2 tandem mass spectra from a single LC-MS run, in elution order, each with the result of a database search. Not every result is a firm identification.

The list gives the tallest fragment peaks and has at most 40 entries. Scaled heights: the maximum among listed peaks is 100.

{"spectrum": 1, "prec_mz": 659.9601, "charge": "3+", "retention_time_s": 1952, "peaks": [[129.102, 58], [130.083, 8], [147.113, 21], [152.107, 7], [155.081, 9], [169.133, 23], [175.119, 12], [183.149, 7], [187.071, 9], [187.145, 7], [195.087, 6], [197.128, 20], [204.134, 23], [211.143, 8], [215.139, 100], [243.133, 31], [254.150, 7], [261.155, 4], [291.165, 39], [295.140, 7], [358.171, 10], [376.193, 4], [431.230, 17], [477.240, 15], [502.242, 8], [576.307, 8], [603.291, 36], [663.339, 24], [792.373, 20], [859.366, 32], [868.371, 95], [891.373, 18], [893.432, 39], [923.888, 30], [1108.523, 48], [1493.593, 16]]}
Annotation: nothing assigned
Top hit: unassigned

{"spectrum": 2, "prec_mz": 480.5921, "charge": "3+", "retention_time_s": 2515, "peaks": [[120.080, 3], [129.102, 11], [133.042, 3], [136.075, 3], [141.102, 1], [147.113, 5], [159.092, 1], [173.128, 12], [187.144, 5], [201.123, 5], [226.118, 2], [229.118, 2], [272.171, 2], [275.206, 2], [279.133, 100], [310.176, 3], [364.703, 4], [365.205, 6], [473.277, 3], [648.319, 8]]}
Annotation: nothing assigned
Top hit: unknown

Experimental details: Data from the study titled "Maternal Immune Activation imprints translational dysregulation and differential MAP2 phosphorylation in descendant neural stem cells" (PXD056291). Derived from Mus musculus. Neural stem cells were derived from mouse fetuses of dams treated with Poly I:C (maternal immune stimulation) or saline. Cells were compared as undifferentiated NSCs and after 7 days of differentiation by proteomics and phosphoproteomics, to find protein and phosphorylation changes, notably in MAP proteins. The sample: material: neural stem cell line from fetal forebrain. The proteins underwent trypsin digestion. Acquisition instrument: Q Exactive.